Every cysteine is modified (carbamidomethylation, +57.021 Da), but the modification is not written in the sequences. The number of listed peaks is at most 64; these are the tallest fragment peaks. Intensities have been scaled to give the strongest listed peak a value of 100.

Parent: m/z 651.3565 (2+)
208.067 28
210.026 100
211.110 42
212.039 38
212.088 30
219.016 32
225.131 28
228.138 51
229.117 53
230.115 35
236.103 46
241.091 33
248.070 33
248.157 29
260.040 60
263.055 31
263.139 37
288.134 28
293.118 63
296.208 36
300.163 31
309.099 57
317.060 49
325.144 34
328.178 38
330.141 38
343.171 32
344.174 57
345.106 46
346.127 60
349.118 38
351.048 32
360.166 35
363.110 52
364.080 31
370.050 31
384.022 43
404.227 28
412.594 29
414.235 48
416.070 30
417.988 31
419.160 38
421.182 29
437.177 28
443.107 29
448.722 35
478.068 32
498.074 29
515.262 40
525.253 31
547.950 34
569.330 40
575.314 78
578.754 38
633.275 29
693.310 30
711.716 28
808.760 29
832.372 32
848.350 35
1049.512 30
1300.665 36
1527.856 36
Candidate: NLDATLVNGSLGK (prob. 0.60)
Labelled peaks:
208.067 28 unassigned
210.026 100 unassigned
211.110 42 b2-17
212.039 38 unassigned
212.088 30 unassigned
219.016 32 unassigned
225.131 28 unassigned
228.138 51 b2
229.117 53 unassigned
230.115 35 unassigned
236.103 46 unassigned
241.091 33 unassigned
248.070 33 unassigned
248.157 29 unassigned
260.040 60 unassigned
263.055 31 unassigned
263.139 37 unassigned
288.134 28 unassigned
293.118 63 unassigned
296.208 36 unassigned
300.163 31 unassigned
309.099 57 unassigned
317.060 49 unassigned
325.144 34 b3-18
328.178 38 unassigned
330.141 38 unassigned
343.171 32 unassigned
344.174 57 unassigned
345.106 46 unassigned
346.127 60 unassigned
349.118 38 unassigned
351.048 32 unassigned
360.166 35 unassigned
363.110 52 unassigned
364.080 31 unassigned
370.050 31 unassigned
384.022 43 unassigned
404.227 28 unassigned
412.594 29 unassigned
414.235 48 unassigned
416.070 30 unassigned
417.988 31 unassigned
419.160 38 unassigned
421.182 29 unassigned
437.177 28 unassigned
443.107 29 unassigned
448.722 35 unassigned
478.068 32 unassigned
498.074 29 unassigned
515.262 40 unassigned
525.253 31 unassigned
547.950 34 unassigned
569.330 40 unassigned
575.314 78 y6
578.754 38 unassigned
633.275 29 unassigned
693.310 30 unassigned
711.716 28 unassigned
808.760 29 unassigned
832.372 32 unassigned
848.350 35 unassigned
1049.512 30 unassigned
1300.665 36 unassigned
1527.856 36 unassigned

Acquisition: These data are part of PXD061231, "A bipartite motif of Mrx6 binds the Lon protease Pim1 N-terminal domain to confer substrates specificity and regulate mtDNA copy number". This sample is of Saccharomyces cerevisiae origin. Sample conditions: material: mitochondria. Digestion: trypsin. Acquisition was done on impact II. Multiply charged fragments may be listed at their singly charged m/z, since the data were charge-deconvoluted.